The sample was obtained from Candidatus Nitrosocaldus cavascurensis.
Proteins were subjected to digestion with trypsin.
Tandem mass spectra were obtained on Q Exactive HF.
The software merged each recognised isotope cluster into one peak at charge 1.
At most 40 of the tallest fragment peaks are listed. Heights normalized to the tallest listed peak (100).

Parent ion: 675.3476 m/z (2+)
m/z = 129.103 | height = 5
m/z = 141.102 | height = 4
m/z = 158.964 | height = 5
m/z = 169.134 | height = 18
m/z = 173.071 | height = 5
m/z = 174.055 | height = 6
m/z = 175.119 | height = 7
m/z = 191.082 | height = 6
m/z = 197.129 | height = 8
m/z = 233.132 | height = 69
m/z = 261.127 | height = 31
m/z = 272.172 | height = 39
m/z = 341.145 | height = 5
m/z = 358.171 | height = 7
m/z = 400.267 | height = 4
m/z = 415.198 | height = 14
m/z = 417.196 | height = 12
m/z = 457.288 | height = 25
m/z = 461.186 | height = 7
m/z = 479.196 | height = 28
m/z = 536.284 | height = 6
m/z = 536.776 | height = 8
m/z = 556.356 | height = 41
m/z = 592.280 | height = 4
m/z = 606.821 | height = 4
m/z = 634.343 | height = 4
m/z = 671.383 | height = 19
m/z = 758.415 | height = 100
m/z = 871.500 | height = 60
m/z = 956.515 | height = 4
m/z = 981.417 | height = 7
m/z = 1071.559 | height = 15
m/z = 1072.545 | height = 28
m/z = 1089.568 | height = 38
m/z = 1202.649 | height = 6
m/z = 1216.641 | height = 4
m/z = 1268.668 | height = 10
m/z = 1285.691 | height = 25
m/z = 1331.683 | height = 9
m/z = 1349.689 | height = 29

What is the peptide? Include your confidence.
M[+15.9949]LW[+31.9898]ISDVGKPR
Match confidence: probable, 90%

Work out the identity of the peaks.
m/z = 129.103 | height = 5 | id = ?
m/z = 141.102 | height = 4 | id = ?
m/z = 158.964 | height = 5 | id = ?
m/z = 169.134 | height = 18 | id = ?
m/z = 173.071 | height = 5 | id = ?
m/z = 174.055 | height = 6 | id = ?
m/z = 175.119 | height = 7 | id = y1+
m/z = 191.082 | height = 6 | id = ?
m/z = 197.129 | height = 8 | id = b2-CH4SO+
m/z = 233.132 | height = 69 | id = a2+
m/z = 261.127 | height = 31 | id = b2+
m/z = 272.172 | height = 39 | id = y2+
m/z = 341.145 | height = 5 | id = ?
m/z = 358.171 | height = 7 | id = ?
m/z = 400.267 | height = 4 | id = y3+
m/z = 415.198 | height = 14 | id = b3-CH4SO+
m/z = 417.196 | height = 12 | id = ?
m/z = 457.288 | height = 25 | id = y4+
m/z = 461.186 | height = 7 | id = b3-H2O+
m/z = 479.196 | height = 28 | id = b3+
m/z = 536.284 | height = 6 | id = y9-H2O++
m/z = 536.776 | height = 8 | id = y9-NH3++
m/z = 556.356 | height = 41 | id = y5+
m/z = 592.280 | height = 4 | id = b4+
m/z = 606.821 | height = 4 | id = ?
m/z = 634.343 | height = 4 | id = ?
m/z = 671.383 | height = 19 | id = y6+
m/z = 758.415 | height = 100 | id = y7+
m/z = 871.500 | height = 60 | id = y8+
m/z = 956.515 | height = 4 | id = ?
m/z = 981.417 | height = 7 | id = ?
m/z = 1071.559 | height = 15 | id = y9-H2O+
m/z = 1072.545 | height = 28 | id = y9-NH3+
m/z = 1089.568 | height = 38 | id = y9+
m/z = 1202.649 | height = 6 | id = y10+
m/z = 1216.641 | height = 4 | id = ?
m/z = 1268.668 | height = 10 | id = ?
m/z = 1285.691 | height = 25 | id = ?
m/z = 1331.683 | height = 9 | id = ?
m/z = 1349.689 | height = 29 | id = precursor+

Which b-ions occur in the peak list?
b2, b3 and b4.

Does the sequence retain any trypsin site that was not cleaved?
No, none.